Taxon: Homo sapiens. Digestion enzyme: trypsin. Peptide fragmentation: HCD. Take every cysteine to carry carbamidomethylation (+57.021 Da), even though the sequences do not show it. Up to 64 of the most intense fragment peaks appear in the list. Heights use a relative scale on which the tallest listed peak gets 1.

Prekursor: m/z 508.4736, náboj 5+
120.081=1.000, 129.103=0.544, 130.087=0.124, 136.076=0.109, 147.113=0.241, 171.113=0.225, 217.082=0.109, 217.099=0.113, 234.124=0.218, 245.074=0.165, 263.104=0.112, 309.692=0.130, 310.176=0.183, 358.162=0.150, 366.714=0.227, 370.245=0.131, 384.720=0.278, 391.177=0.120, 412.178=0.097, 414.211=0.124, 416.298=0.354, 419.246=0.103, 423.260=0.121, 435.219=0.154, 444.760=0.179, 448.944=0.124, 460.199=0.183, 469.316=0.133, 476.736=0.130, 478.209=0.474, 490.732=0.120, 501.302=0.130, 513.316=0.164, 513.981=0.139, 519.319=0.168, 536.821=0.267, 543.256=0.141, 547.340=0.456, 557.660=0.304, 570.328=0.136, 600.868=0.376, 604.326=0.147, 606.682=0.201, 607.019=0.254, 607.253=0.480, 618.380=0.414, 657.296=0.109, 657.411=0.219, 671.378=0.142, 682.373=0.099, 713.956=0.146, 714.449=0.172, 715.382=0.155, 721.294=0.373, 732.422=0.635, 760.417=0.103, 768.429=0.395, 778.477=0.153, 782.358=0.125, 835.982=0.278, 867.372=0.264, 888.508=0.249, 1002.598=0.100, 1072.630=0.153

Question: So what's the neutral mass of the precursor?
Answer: Result 2537.332 Da; calc: (m/z − 1.00728) × 5.

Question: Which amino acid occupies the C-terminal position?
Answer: The residue is lysine (K).

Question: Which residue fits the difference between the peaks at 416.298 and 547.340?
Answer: The observed gap, 131.042, agrees with the residue mass of methionine (M), 131.040.

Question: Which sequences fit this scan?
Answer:
- M[Oxidation]RSSENFDELLKALGVNAMLRK | 90%

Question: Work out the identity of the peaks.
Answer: y1 at 147.113, y3 at 416.298, y4 at 547.340, y5 at 618.380, y5^2 at 309.692, y6 at 732.422, y6^2 at 366.714, y8 at 888.508, y8^2 at 444.760, y9^2 at 501.302, y10 at 1072.630, y10^2 at 536.821, y11^2 at 600.868, y12^2 at 657.411, y13^2 at 713.956, y14^2 at 778.477, y14^3 at 519.319, y15^2 at 835.982, y15^3 at 557.660, y16^3 at 606.682, b3 at 391.177, b4 at 478.209, b5 at 607.253, b6 at 721.294, y1-H2O at 129.103, y1-NH3 at 130.087, b4-CH4SO at 414.211, b4-H2O at 460.199, b5-CH4SO at 543.256, b6-CH4SO at 657.296, internal LG at 171.113, internal SE at 217.082, internal FD at 263.104, internal DEL at 358.162, internal KALG at 370.245, imm F at 120.081, y16^3 13C at 607.019

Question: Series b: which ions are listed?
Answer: b3, b4, b5 and b6.

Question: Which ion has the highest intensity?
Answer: For m/z 120.081, the assignment is imm F: the immonium ion of phenylalanine.

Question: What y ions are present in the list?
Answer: y1, y3, y4, y5, y6, y8, y9, y10, y11, y12, y13, y14, y15 and y16.